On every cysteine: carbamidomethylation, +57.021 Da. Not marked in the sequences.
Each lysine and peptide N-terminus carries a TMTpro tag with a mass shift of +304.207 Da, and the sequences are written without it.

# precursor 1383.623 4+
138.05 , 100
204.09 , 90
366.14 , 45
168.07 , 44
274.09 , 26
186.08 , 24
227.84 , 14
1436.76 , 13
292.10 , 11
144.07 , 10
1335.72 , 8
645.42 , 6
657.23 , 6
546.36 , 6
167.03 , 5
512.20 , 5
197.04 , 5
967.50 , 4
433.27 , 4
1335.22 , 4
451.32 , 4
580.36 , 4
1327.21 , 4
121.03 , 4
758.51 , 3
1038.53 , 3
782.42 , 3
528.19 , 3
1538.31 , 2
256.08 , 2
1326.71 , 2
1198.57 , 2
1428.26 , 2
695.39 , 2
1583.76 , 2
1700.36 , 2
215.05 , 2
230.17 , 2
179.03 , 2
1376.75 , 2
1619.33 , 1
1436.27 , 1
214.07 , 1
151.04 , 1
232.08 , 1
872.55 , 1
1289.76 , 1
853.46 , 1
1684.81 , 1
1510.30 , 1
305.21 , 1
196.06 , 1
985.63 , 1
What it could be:
1. QLVLNLTGNTLCAGGASDEK, glycosylated (about 2862 Da of glycan, composition uncertain): fairly high, 90%
Measured neutral mass: 5530.463 Da
Ions assigned:
451.32: y1
580.36: y2
695.39: y3
782.42: y4
853.46: y5
967.50: y7
1038.53: y8
1198.57: y9
1583.76: y13
1684.81: y14
433.27: b1
546.36: b2
645.42: b3
758.51: b4
872.55: b5
985.63: b6
138.05: HexNAc fragment oxonium
144.07: HexNAc fragment oxonium
168.07: HexNAc-2H2O oxonium
186.08: HexNAc-H2O oxonium
204.09: HexNAc oxonium
274.09: NeuAc-H2O oxonium
292.10: NeuAc oxonium
366.14: HexHexNAc oxonium
512.20: HexHexNAcFuc oxonium
528.19: Hex2HexNAc oxonium
657.23: HexHexNAcNeuAc oxonium
1335.22: Y0^2+
1436.76: Y1^2+
1538.31: Y2^2+
1619.33: Y3^2+
1700.36: Y4^2+
305.21: intact tag
1335.72: Y0^2+ isotope

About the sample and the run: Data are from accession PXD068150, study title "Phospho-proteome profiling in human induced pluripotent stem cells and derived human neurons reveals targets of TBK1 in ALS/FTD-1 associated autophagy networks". Sample: Homo sapiens. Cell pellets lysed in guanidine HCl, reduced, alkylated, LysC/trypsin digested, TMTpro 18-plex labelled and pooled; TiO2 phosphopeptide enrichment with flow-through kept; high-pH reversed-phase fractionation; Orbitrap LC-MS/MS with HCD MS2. The sample: method: TMTpro 18-plex, Orbitrap HCD MS2. The digesting enzyme was trypsin. MS2 fragmentation method: HCD.